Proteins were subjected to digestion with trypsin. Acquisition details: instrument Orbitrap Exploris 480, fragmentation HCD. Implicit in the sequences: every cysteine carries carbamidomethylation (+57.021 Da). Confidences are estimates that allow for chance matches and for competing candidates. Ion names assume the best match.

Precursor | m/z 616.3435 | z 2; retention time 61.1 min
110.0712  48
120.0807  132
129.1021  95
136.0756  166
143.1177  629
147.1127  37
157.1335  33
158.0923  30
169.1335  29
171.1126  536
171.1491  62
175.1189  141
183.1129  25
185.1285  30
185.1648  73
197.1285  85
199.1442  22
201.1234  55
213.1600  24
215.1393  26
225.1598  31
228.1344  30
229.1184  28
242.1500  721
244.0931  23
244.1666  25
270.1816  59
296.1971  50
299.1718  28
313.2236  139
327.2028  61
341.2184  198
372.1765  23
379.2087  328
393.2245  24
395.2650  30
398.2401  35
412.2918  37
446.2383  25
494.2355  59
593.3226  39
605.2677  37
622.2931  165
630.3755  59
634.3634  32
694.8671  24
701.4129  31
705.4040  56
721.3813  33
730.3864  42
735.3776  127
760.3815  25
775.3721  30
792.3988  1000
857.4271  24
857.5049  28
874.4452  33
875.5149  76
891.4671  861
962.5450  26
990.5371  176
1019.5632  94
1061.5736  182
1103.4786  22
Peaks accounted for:
m/z 175.1189: y1 +R
m/z 379.2087: y3 +GF
m/z 494.2355: y4 +D
m/z 622.2931: y5 +Q
m/z 735.3776: y6 +I
m/z 792.3988: y7 +G
m/z 891.4671: y8 +V
m/z 446.2383: y8^2
m/z 990.5371: y9 +V
m/z 1061.5736: y10 +A
m/z 171.1126: b2 +GI
m/z 242.1500: b3 +A
m/z 341.2184: b4 +V
m/z 158.0923: y1-17
m/z 605.2677: y5-17
m/z 775.3721: y7-17
m/z 874.4452: y8-17
m/z 143.1177: a2
m/z 313.2236: a4
m/z 157.1335: internal IA-28
m/z 171.1491: internal VV-28
m/z 185.1285: internal IA
m/z 199.1442: internal VV
m/z 244.0931: internal QD
m/z 270.1816: internal AVV
m/z 299.1718: internal GIQ
m/z 398.2401: internal VGIQ
m/z 120.0807: Imm-F
Candidates, best first: {"GIAVVGIQDGFR": "99%"}
Formula: C55H90N16O16
Mass error: +0.3 ppm
Bonds covered: 9 of 11
Order not shown by the fragments: G1-I2, G10-F11
Probably mixed in: VINYLRDYYDQYGVAPMVRK (4+), giving y1 147.1127, b2 213.1600, b3 327.2028, y5 630.3755, y6 701.4129, y8 857.5049